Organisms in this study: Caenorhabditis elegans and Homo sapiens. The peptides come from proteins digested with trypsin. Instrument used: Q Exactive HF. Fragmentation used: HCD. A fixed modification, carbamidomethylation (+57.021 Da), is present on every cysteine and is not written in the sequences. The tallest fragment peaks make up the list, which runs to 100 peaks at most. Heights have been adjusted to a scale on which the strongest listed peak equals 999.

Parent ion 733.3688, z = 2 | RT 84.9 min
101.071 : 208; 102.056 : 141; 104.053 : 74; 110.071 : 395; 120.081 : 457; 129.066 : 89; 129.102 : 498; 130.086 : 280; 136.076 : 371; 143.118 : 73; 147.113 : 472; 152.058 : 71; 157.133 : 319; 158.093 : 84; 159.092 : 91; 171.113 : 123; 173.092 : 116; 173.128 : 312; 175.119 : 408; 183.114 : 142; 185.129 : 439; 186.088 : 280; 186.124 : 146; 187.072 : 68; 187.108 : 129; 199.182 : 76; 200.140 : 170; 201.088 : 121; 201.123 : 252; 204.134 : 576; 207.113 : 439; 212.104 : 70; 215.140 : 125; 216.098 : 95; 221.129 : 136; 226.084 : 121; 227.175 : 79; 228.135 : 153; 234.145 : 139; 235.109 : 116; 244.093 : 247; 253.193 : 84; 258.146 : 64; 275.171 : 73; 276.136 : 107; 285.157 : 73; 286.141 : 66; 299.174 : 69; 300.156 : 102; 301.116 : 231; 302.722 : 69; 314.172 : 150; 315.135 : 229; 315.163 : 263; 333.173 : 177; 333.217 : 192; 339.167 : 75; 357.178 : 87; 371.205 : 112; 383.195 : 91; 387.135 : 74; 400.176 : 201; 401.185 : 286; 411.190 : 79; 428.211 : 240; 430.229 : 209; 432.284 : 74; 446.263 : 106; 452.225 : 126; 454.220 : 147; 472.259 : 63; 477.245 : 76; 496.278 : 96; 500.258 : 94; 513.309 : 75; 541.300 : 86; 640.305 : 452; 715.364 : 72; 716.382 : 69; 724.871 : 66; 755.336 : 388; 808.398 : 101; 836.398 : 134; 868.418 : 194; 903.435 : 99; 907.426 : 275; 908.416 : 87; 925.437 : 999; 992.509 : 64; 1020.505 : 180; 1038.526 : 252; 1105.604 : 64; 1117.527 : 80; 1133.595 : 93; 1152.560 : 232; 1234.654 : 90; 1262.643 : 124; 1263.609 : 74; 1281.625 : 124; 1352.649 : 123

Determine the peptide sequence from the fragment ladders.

A neutral mass of 1464.723 Da follows from the precursor at m/z 733.3688 with charge 2+.

Here is the y series, read from the C-terminus and starting from water plus a proton (19.018):
y1 175.119: +156.101 = R
y3 452.225: +277.106 = a gap, perhaps N + Y
y5 640.305: +188.080 = a gap, perhaps G + M, or S + T
y6 755.336: +115.031 = D
y7 868.418: +113.082 = L/I
y8 925.437: +57.019 = G
y9 1038.526: +113.089 = L/I
y10 1152.560: +114.034 = N
y12 1352.649: +200.089 = a gap, perhaps A + E
From the final y ion to the full peptide (MH+): 113.08 = L/I

Reading from the N-terminal end, the b series starts at a proton (1.007):
b2 185.129: +184.122 = a gap, perhaps A + L/I
b3 314.172: +129.043 = E
b4 428.211: +114.039 = N
b5 541.300: +113.089 = L/I

Joining the ladders at b 185.129 and y 1352.649: 71.04 = A

The steps fix LAENLGLD<188.080><277.106>R, where a mass stands for residues that they leave open. I and L are not distinguished.

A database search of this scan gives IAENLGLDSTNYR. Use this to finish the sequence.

- ST: calculated 188.080, observed 188.080
- NY: calculated 277.106, observed 277.106
The peptide's calculated mass is 1464.721 Da.

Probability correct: 99%
Fragment ions: imm E at 102.056; imm Y at 136.076; a2 at 157.133; y1-NH3 at 158.093; y1 at 175.119; b2 at 185.129; internal-NLG at 285.157; internal-GLD at 286.141; b3 at 314.172; internal-ENL-H2O at 339.167; internal-ENL at 357.178; b4-NH3 at 411.190; b4 at 428.211; y3 at 452.225; y8-H2O²⁺ at 454.220; b5 at 541.300; y5 at 640.305; y6 at 755.336; y7 at 868.418; y8-H2O at 907.426; y8-NH3 at 908.416; y8 at 925.437; y9-H2O at 1020.505; y9 at 1038.526; y10 at 1152.560; y11-H2O at 1263.609; y11 at 1281.625; y12 at 1352.649